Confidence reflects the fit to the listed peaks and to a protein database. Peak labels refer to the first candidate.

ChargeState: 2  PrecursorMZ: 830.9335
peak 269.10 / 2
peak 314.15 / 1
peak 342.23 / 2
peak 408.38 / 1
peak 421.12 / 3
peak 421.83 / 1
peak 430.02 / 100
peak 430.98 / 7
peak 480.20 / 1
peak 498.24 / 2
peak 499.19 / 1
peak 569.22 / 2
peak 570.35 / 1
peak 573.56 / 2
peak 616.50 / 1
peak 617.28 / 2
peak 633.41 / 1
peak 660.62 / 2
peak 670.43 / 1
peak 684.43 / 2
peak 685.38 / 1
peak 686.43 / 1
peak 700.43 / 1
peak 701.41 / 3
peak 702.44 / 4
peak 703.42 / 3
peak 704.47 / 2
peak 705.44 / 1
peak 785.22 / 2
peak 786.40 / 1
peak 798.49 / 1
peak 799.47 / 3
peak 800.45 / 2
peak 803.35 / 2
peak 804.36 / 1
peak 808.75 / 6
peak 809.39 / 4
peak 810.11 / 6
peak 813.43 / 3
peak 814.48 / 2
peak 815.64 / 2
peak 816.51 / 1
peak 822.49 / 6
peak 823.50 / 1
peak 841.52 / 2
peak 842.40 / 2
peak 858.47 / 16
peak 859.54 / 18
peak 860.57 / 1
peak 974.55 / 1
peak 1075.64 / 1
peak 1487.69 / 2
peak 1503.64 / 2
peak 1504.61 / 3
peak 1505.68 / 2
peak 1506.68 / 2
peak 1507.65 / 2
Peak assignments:
858.47,y5+
569.22,b5-H2O+
342.23,b2+
785.22,b7-H2O+
786.40,b7-H2O+ 13C
Potential peptides:
- C(nem)LSSATDPQTK(tmt)R 90%
Formula: C66[13C]4H118N19[15N]O24S
Intensity explained: 10%
Bonds covered: 2 of 11
From protein: Protein transport protein Sec31A (Sec31a, Q3UPL0)

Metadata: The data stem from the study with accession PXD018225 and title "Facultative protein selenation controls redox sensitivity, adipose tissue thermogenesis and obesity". Source organism: Mus musculus. The study developed a mass spectrometric method to detect selenium incorporated into proteins in place of sulfur, focusing on thermogenic adipose tissue in mice. It examined facultative selenocysteine incorporation at cysteine sites such as UCP1 C253 and the effect of dietary selenium supplementation. The protein sample was treated with trypsin for digestion. Precursors were fragmented using CID; instrument: LTQ Orbitrap Velos. The fragment scans are low resolution (about ±0.5 m/z).